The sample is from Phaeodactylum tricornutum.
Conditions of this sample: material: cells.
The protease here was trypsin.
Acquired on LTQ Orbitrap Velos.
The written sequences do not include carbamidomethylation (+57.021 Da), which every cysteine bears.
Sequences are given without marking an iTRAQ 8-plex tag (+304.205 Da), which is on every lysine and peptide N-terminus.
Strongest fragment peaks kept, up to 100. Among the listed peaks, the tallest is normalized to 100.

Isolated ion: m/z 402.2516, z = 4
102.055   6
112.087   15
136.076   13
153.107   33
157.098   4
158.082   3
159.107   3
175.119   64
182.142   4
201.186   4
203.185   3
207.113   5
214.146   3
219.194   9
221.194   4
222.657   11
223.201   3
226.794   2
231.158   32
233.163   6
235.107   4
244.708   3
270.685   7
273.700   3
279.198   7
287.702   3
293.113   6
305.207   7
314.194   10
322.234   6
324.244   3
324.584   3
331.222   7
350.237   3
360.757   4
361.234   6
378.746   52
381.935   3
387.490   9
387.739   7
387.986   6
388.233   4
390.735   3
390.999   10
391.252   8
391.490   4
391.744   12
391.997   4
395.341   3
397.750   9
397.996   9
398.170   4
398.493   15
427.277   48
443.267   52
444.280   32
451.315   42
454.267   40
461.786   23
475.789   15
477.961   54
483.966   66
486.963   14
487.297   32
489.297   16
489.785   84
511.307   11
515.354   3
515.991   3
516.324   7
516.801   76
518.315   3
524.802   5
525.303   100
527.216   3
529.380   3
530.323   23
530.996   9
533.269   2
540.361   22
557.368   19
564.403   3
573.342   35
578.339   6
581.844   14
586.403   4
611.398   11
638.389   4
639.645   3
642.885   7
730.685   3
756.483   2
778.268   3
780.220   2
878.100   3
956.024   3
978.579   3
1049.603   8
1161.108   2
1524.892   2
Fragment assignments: {"525.30": "b(7)++", "489.79": "b(6)++", "516.80": "y(9)++", "175.12": "y(1)", "477.96": "b(10)+++", "378.75": "y(7)++", "443.27": "y(8)++", "427.28": "y(3)-NH3", "454.27": "b(5)++", "573.34": "y(10)++", "231.16": "b(1)++", "540.36": "y(4)-NH3", "557.37": "b(2)-NH3", "112.09": "R-NH3 immonium", "581.84": "b(8)++", "611.40": "y(5)-NH3", "222.66": "y(3)++", "314.19": "y(2)-NH3", "398.00": "precursor-NH3++++", "397.75": "precursor-H2O++++", "1049.60": "b(7)", "279.20": "y(4)++", "331.22": "y(2)", "270.69": "y(4)-NH3++", "361.23": "b(3)++", "102.06": "E immonium", "638.39": "b(9)++", "287.70": "b(2)++", "350.24": "y(6)++", "978.58": "b(6)", "214.15": "y(3)-NH3++", "756.48": "y(7)"}
Peptide: RIFEGAALLRR
P(correct): 99%
Elemental formula: C65[13C]7H124N23[15N]O17 | Calculated monoisotopic mass: 1604.9781 Da | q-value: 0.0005 | Protein's organism: Phaeodactylum tricornutum | Order not fixed by the main ion series: none